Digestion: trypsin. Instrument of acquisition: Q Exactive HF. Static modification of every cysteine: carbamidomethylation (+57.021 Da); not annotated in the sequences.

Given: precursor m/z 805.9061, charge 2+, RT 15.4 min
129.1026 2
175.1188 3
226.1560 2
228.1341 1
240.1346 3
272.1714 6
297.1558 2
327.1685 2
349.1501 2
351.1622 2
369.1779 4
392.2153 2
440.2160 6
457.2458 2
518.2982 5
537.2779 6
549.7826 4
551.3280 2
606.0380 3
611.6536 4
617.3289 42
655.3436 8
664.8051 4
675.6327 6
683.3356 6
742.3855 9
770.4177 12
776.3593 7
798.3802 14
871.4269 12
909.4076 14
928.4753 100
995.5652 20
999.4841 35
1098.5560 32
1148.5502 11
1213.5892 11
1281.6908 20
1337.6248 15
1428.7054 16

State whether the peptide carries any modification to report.
The answer is no.

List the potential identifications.
  VALNDVQESHLETR: 90%

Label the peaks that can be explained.
175.1188 [y1] | 518.2982 [y4] | 549.7826 [y9++] | 655.3436 [y5] | 742.3855 [y6] | 871.4269 [y7] | 999.4841 [y8] | 1098.5560 [y9] | 1213.5892 [y10]

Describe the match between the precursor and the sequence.
The m/z should be 805.9103 in theory, so the error is -5.2 ppm.

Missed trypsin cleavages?
Count: 0.